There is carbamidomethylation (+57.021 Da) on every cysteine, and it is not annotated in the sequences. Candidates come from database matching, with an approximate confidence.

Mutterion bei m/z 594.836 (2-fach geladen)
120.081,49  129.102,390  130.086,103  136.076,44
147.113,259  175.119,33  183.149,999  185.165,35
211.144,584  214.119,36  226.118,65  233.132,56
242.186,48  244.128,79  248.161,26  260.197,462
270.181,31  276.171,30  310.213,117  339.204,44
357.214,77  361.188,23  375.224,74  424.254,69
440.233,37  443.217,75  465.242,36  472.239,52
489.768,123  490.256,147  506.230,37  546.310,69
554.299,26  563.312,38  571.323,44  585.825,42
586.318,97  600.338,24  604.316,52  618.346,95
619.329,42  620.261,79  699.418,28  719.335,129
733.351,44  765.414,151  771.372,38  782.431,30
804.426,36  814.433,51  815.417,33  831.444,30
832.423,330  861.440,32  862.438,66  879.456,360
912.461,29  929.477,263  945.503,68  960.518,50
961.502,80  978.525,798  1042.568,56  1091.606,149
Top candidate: PIVNFKDDLK
Probability: 99%
Next best: none close
Formula: C55H89N13O16
Explained intensity: 81%
Bonds covered: 9 of 9
Residues whose order the peaks leave open: none
Assigned peaks:
120.081,49[immonium F]  129.102,390[y1-H2O]  130.086,103[y1-NH3]  136.076,44[none]
147.113,259[y1]  175.119,33[none]  183.149,999[a2]  185.165,35[none]
211.144,584[b2]  214.119,36[int(VN)]  226.118,65[none]  233.132,56[none]
242.186,48[y2-H2O]  244.128,79[int(KD)]  248.161,26[none]  260.197,462[y2]
270.181,31[none]  276.171,30[int(FK)]  310.213,117[b3]  339.204,44[none]
357.214,77[y3-H2O]  361.188,23[int(VNF)]  375.224,74[y3]  424.254,69[b4]
440.233,37[y7++]  443.217,75[none]  465.242,36[b8++]  472.239,52[y4-H2O]
489.768,123[y8++]  490.256,147[y4]  506.230,37[none]  546.310,69[y9++]
554.299,26[b5-NH3]  563.312,38[none]  571.323,44[b5]  585.825,42[p-H2O++]
586.318,97[p-NH3++]  600.338,24[y5-H2O]  604.316,52[none]  618.346,95[y5]
619.329,42[none]  620.261,79[none]  699.418,28[b6]  719.335,129[none]
733.351,44[none]  765.414,151[y6]  771.372,38[none]  782.431,30[none]
804.426,36[none]  814.433,51[none]  815.417,33[none]  831.444,30[none]
832.423,330[none]  861.440,32[y7-H2O]  862.438,66[y7-NH3]  879.456,360[y7]
912.461,29[none]  929.477,263[b8]  945.503,68[none]  960.518,50[y8-H2O]
961.502,80[y8-NH3]  978.525,798[y8]  1042.568,56[b9]  1091.606,149[y9]

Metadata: Which fragmentation method? HCD. No biological sample was used; the peptides were synthesised.